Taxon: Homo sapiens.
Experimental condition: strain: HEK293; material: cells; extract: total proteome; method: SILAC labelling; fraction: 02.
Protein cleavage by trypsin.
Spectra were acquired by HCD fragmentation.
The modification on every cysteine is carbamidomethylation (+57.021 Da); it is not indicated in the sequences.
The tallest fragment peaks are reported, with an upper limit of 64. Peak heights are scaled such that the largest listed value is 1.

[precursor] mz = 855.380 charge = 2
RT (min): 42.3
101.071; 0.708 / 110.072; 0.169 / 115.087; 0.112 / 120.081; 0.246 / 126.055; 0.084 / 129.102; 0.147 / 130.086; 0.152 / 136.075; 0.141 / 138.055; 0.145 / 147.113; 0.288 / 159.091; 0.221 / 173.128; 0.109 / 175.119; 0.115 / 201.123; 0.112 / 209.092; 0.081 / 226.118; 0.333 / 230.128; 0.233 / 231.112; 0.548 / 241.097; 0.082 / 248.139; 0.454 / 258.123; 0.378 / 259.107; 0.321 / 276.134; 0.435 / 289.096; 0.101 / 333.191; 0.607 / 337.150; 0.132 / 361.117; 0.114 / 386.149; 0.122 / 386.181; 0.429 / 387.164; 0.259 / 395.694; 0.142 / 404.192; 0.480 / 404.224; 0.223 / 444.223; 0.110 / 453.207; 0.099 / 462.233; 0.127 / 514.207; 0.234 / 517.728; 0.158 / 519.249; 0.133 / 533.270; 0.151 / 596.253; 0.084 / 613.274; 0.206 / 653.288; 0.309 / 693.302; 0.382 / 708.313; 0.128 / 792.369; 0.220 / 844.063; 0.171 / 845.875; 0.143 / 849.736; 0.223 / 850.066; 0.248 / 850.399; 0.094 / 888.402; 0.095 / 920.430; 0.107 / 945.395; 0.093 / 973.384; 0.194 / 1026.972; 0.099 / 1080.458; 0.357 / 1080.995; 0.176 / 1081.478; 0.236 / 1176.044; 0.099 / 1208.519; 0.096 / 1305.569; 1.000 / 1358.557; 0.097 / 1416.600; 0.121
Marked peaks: 147.113 (y1), 333.191 (y2), 462.233 (y3), 533.270 (y4), 693.302 (y5), 792.369 (y6), 920.430 (y7), 1080.458 (y8), 1208.519 (y9), 1305.569 (y10), 653.288 (y10++), 276.134 (b2), 404.192 (b3), 129.102 (y1-H2O), 130.086 (y1-NH3), 444.223 (y3-H2O), 596.253 (y9-NH3++), 1416.600 (y11-NH3), 708.313 (y11-H2O++), 258.123 (b2-H2O), 259.107 (b2-NH3), 386.181 (b3-H2O), 387.164 (b3-NH3), 1358.557 (b11-H2O), 101.071 (a1), 248.139 (a2), 845.875 (prec-H2O++), 226.118 (internal-QP), 289.096 (internal-QC), 361.117 (internal-CAE), 386.149 (internal-PQC), 514.207 (internal-QPQC), 613.274 (internal-PQCQV), 120.081 (immonium F), 159.091 (immonium W)
Rank 1: QFQPQCQVCAEWK with an M+1 precursor (probable, 90%)
PTMs: only the fixed ones; Elemental formula: C74H109N21O22S2; Monoisotopic mass: 1707.7497 Da; Explained intensity: 68%; Bond coverage: 11 of 12; Protein match: Uncharacterized protein CXorf38 (CXorf38, Q8TB03)